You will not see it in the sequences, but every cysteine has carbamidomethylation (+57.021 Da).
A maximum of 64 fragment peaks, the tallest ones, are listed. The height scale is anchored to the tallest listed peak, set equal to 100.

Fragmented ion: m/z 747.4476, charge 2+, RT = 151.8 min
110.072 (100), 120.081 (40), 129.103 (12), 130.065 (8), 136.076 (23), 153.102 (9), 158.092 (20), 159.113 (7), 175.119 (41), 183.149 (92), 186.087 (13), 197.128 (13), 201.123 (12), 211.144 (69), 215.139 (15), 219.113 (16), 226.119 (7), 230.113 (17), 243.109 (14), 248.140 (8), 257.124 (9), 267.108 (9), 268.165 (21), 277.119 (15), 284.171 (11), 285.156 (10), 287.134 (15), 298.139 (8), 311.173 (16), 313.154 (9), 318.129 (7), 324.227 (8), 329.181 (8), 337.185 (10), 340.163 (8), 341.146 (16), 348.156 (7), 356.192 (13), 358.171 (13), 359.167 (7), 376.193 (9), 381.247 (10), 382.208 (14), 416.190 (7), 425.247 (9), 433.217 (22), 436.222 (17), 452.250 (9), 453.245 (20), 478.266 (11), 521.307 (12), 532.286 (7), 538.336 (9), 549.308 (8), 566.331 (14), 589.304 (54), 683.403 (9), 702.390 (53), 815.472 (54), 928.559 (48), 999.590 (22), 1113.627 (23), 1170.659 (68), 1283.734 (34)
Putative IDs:
1. LPLGNALLLGVGGSGR 0.99
Modifications: none; Elemental formula: C66H116N20O19; Theoretical neutral mass: 1492.8726 Da; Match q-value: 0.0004; Precursor neutral mass: 1492.881 Da; Stretches of unproven order: L1-P2, G13-G15
Peak annotations:
158.092  y1-NH3+
175.119  y1+
183.149  a2+
186.087  internal-NA
211.144  b2+
243.109  internal-GNA
268.165  internal-PLG
285.156  internal-LGN
324.227  b3+
356.192  internal-LGNA
359.167  y4-NH3+
376.193  y4+
381.247  b4+
382.208  internal-PLGN
416.190  y5-NH3+
433.217  y5+
453.245  internal-PLGNA
478.266  b5-NH3+
532.286  y6+
538.336  a6+
549.308  b6-NH3+
566.331  b6+
589.304  y7+
702.390  y8+
815.472  y9+
928.559  y10+
999.590  y11+
1113.627  y12+
1170.659  y13+
1283.734  y14+

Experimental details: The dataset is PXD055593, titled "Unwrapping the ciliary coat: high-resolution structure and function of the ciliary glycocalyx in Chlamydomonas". The sample originates from Chlamydomonas reinhardtii. Sample conditions: strain: M32; genotype: wild type; material: isolated cilia. Digest: trypsin. Instrument: Q Exactive HF (fragmentation by HCD).